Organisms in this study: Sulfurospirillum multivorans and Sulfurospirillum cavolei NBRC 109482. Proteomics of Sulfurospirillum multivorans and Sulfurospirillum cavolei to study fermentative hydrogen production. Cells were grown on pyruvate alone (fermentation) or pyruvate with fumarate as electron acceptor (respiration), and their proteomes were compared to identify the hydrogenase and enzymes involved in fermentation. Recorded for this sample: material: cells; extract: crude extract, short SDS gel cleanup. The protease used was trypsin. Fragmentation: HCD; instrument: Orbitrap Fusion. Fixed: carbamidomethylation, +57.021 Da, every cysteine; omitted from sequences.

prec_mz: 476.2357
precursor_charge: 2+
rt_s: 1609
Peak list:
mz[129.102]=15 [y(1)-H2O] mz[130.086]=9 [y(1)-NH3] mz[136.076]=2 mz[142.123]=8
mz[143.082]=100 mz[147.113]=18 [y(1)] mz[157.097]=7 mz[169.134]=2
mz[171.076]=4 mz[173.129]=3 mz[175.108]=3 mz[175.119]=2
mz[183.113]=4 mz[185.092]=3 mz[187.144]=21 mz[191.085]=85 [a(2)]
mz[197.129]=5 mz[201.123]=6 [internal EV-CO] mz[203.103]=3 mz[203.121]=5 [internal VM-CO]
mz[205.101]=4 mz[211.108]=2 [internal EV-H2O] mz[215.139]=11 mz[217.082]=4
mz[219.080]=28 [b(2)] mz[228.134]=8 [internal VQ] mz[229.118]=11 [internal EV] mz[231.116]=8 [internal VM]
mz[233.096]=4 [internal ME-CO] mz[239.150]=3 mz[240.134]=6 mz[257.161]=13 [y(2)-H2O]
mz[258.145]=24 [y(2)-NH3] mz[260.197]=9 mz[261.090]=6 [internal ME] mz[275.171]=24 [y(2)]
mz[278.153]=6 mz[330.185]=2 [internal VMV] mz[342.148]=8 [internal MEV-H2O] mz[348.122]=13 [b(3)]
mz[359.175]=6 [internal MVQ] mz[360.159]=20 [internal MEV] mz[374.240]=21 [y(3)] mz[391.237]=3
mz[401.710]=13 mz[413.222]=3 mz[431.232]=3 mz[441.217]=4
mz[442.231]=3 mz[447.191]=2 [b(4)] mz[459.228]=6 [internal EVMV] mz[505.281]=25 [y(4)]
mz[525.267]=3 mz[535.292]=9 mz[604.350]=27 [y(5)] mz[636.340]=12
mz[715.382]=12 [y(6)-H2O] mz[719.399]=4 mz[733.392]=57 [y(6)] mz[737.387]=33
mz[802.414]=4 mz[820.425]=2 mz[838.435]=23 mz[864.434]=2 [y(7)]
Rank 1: SMEVMVQK
Conf.: confident
PTMs: none | Intensity explained: 59% | From protein: Ribosomal RNA small subunit methyltransferase A (rsmA, A0AA86AJ55) | Location: 126-133 | Protein's organism: Sulfurospirillum multivorans | Neutral mass: 950.457 Da